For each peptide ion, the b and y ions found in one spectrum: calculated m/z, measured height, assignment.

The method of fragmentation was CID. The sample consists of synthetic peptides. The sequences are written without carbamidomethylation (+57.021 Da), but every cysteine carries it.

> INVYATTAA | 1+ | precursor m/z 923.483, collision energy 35
490.266 20 b4
561.303 50 b5
597.288 30 y6
662.351 60 b6
696.356 20 y7
763.398 160 b7
834.436 999 b8

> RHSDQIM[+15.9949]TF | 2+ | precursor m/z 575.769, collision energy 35
166.086 20 y1
248.617 100 b4(2+)
267.134 280 y2
294.167 170 b2
312.646 20 b5(2+)
369.188 90 b6(2+)
381.199 60 b3
414.169 190 y3
442.706 739 b7(2+)
493.230 999 b8(2+)
496.226 170 b4
497.719 30 y8(2+)
527.253 70 y4
624.285 180 b5
655.312 60 y5
737.369 569 b6
770.339 30 y6
857.371 70 y7
884.404 529 b7
985.452 30 b8

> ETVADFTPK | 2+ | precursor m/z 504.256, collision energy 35
231.098 40 b2
244.166 400 y2
330.166 20 b3
345.213 709 y3
389.211 290 y7(2+)
401.203 20 b4
492.282 679 y4
516.230 10 b5
607.309 999 y5
663.298 10 b6
678.346 629 y6
764.346 20 b7
777.414 170 y7

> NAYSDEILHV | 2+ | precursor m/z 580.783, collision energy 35
186.087 42 b2
255.145 155 y2
349.151 141 b3
368.229 127 y3
406.711 14 y7(2+)
436.183 127 b4
481.313 310 y4
488.243 295 y8(2+)
522.243 886 b9(2+)
523.761 310 y9(2+)
551.210 211 b5
610.356 155 y5
680.252 70 b6
725.383 506 y6
793.336 98 b7
812.415 999 y7
906.420 169 b8
975.478 211 y8
1043.479 56 b9
1046.515 14 y9

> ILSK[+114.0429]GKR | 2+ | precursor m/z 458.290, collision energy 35
175.119 160 y1
227.175 130 b2
278.676 40 b4(2+)
301.690 20 y4(2+)
303.214 30 y2
307.187 20 b5(2+)
314.207 40 b3
345.206 559 y5(2+)
360.235 120 y3
371.235 40 b6(2+)
401.748 999 y6(2+)
556.345 100 b4
602.373 110 y4
613.367 70 b5
689.405 899 y5
741.462 100 b6
802.489 80 y6

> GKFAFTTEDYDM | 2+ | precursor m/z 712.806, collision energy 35
265.085 160 y2
333.192 20 b3
404.229 80 b4
428.149 40 y3
441.721 20 b8(2+)
499.235 20 b9(2+)
543.176 50 y4
551.298 220 b5
580.767 60 b10(2+)
638.280 999 b11(2+)
652.345 120 b6
672.218 80 y5
684.295 310 y11(2+)
753.393 100 b7
773.266 80 y6
874.313 160 y7
882.436 190 b8
997.463 210 b9
1021.382 60 y8
1092.419 20 y9
1160.526 490 b10
1275.553 420 b11